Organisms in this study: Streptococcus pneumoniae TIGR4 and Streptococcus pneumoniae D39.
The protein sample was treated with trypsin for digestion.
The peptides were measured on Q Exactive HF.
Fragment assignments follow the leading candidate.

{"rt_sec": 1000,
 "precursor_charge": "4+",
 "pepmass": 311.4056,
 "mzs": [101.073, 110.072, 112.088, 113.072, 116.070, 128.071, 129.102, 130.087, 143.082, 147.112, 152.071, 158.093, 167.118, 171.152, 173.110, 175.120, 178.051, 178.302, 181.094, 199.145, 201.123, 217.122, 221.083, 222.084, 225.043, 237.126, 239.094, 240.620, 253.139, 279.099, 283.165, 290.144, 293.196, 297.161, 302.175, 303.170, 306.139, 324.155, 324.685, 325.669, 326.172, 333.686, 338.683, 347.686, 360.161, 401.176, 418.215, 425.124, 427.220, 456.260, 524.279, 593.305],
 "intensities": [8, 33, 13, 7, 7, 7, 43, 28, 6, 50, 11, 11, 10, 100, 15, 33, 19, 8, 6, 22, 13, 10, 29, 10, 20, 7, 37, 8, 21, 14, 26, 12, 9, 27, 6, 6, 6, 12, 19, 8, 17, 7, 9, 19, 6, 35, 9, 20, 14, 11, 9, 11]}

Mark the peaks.
101.073	immonium Q
110.072	immonium H
112.088	immonium R-NH3
158.093	y1-NH3
175.120	y1
290.144	y2
297.161	b5++
306.139	y7+++
338.683	b6-H2O++
347.686	b6++
401.176	y3-NH3
456.260	b4
593.305	b5

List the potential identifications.
LRGEHTMQDR (99%)

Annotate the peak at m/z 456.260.
The ion at m/z 456.260 is b4, corresponding to the first 4 residues (LRGE), charge 1+.